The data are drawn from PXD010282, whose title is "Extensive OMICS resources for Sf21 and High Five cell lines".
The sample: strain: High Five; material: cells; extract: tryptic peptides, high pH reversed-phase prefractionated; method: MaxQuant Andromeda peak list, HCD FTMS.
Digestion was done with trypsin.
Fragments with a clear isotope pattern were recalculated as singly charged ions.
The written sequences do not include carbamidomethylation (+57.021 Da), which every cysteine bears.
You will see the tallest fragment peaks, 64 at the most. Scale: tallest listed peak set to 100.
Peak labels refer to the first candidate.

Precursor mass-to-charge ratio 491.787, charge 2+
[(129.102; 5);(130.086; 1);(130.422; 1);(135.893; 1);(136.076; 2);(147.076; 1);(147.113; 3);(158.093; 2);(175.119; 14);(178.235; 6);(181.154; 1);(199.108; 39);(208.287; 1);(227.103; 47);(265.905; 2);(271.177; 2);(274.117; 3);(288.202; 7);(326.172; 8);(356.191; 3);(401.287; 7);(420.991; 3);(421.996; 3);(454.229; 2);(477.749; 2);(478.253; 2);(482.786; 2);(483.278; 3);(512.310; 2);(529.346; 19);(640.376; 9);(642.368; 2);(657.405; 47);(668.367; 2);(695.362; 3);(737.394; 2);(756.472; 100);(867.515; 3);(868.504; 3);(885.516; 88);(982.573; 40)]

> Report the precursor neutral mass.
By the relation M = (m/z − 1.00728) × 2, M is 981.559 Da.

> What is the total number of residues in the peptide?
It contains 8 residues.

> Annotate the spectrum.
y1 +R (175.119) | y2 +L (288.202) | y3 +I (401.287) | y4 +Q (529.346) | y5 +Q (657.405) | y6 +V (756.472) | y7 +E (885.516) | b2 +PE (227.103) | b3 +V (326.172) | b4 +Q (454.229) | y1-NH3 (158.093) | y2-NH3 (271.177) | y5-NH3 (640.376) | a2 (199.108) | precursor-H2O(2+) (482.786) | precursor-NH3(2+) (483.278) | precursor (982.573) | int(VQQ) (356.191)

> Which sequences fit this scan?
PEVQQILR - high

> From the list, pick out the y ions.
y1, y2, y3, y4, y5, y6 and y7.